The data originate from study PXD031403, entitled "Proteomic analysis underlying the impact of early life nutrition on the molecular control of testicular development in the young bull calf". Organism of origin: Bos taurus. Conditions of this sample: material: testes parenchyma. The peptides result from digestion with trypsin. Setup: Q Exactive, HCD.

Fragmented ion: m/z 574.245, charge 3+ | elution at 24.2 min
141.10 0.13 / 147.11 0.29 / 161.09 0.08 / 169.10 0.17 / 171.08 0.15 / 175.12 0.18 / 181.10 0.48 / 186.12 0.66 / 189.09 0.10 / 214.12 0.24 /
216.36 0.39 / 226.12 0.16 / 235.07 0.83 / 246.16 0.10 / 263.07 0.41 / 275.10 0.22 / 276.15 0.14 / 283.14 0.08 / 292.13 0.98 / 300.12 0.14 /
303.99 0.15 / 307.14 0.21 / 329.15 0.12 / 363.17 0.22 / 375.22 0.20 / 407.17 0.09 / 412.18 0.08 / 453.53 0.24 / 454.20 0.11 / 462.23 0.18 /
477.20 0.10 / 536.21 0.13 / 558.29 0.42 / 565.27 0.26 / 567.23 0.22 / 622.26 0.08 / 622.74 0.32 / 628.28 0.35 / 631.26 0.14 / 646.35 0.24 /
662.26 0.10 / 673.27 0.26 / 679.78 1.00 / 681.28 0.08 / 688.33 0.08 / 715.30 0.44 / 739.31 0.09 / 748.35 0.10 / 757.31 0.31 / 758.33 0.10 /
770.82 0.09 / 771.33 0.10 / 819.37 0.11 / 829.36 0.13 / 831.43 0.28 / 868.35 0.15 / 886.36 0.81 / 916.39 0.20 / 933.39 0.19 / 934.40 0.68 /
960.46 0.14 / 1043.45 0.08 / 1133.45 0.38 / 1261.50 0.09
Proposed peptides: unidentified
Observed mass: 1719.713 Da